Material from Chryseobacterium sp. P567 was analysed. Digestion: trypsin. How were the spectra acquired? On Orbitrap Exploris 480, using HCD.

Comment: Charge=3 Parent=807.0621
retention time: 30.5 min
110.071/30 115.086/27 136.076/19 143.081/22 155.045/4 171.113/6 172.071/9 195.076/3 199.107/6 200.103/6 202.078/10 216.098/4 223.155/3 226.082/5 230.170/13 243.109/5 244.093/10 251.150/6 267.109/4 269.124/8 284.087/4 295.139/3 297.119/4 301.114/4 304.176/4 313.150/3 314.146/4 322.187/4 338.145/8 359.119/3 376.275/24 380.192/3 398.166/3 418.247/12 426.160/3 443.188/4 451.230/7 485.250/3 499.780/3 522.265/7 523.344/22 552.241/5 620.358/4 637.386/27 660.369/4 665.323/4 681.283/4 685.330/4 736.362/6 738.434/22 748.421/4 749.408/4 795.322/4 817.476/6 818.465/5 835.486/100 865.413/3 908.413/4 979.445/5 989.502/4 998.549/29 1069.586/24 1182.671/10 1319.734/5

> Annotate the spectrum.
* 835.486 = y5
* 110.071 = Imm-H
* 998.549 = y6
* 637.386 = y3
* 115.086 = a2
* 1069.586 = y7
* 376.275 = y1
* 738.434 = y4
* 523.344 = y2
* 143.081 = b2
* 136.076 = Imm-Y
* 230.170 = tag ion
* 418.247 = y5²⁺
* 244.093 = int NE
* 1182.671 = y8
* 172.071 = int GN
* 338.145 = int AEH
* 451.230 = int AEHL
* 171.113 = int VA
* 199.107 = int PT
* 817.476 = y5-H2O
* 251.150 = int HL
* 200.103 = b3
* 818.465 = y5-NH3
* 243.109 = int AGN
* 226.082 = int NE-H2O
* 1319.734 = y9
* 443.188 = b5
* 314.146 = b4
* 301.114 = int GNE
* 267.109 = int EH
* 297.119 = b4-NH3
* 322.187 = int HLA
* 660.369 = y9²⁺
* 216.098 = int TN
* 620.358 = y3-NH3
* 313.150 = int PTN
* 426.160 = b5-NH3
* 499.780 = y6²⁺
* 359.119 = int NED
* 485.250 = int HLAY
* 295.139 = int PTN-H2O
* 223.155 = int HL-CO
* 380.192 = int EHL

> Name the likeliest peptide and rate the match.
AAGNENEDVAEHLAYPTNFK[TMT6plex]
Assignment confidence: 99%

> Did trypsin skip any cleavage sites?
Missed sites: 0.

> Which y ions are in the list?
y1, y2, y3, y4, y5, y6, y7, y8 and y9.

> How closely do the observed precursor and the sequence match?
m/z (calc) = 807.0624; error = -0.4 ppm.

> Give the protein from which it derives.
Peptidase S8 (EG352_20950, A0AAD0YZY5, Chryseobacterium indologenes), residues 394 to 413 (other genes whose proteins hold it: 5).